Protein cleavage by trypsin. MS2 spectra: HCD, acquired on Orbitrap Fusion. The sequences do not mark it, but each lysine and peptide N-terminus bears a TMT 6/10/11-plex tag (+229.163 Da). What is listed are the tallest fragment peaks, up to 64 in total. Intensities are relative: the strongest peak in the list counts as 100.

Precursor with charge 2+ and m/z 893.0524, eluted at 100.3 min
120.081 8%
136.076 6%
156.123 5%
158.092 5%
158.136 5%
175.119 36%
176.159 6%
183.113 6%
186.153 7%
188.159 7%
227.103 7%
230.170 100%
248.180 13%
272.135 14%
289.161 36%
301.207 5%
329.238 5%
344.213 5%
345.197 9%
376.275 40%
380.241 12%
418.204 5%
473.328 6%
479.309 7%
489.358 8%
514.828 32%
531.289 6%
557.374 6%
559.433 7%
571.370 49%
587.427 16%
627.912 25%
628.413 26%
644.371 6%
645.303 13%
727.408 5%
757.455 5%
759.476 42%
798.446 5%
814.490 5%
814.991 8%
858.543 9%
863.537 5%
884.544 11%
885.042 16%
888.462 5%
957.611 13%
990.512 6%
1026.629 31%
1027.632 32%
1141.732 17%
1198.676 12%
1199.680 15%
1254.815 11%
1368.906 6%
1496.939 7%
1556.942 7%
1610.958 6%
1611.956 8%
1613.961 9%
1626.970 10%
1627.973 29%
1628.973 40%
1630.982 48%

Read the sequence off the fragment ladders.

With m/z 893.0524 and charge 2+, the precursor has a neutral mass of 1784.090 Da.

Reading from the C-terminal end, the y series starts at water plus a proton (19.018):
y1 175.119: +156.101 = R
y2 289.161: +114.042 = N
y3 418.204: +129.043 = E
y4 531.289: +113.085 = L/I
y5 644.371: +113.082 = L/I
y6 757.455: +113.084 = L/I
y? 1026.629: +269.174 = possibly L/I + R
y? 1198.676: +172.047 = possibly D + G
What is left from the last y ion to MH+: 586.42 = K(+229.16) with the terminal +229.16

Take a proton (1.007) as the start and read the b series from the N-terminus:
b1 587.427: +586.420 = K(+229.16) with the terminal +229.16
b3 759.476: +172.049 = possibly D + G
b4 858.543: +99.067 = V
b5 957.611: +99.068 = V
b7 1141.732: +184.121 = possibly A + L/I
b8 1254.815: +113.083 = L/I
b10 1496.939: +242.124 = possibly E + L/I
MH+ - H2O - last b ion: 270.15 = possibly N + R

Between the cleavages of b 957.611 and y 757.455, by the precursor mass: 71.04 = A

Sequence with mass gaps: K[gap 172.049]VVALLLENR. I and L are not distinguished.

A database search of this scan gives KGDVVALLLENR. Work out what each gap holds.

172.049 Da is GD, whose residues add up to 172.048.
The whole peptide comes to 1784.093 Da, against 1784.090 measured.

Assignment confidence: near certain, 99%
Peak assignments: 158.092 y1-NH3, 175.119 y1, 230.170 cleaved tag, 272.135 y2-NH3, 289.161 y2, 418.204 y3, 514.828 b6^2+, 531.289 y4, 559.433 a1, 571.370 b7^2+, 587.427 b1, 627.912 b8^2+, 628.413 b8^2+ M+1, 644.371 y5, 757.455 y6, 759.476 b3, 858.543 b4, 884.544 precursor-NH3^2+, 885.042 precursor-NH3^2+ M+1, 957.611 b5, 1026.629 y9, 1027.632 y9 M+1, 1141.732 b7, 1198.676 y11, 1199.680 y11 M+1, 1254.815 b8, 1496.939 b10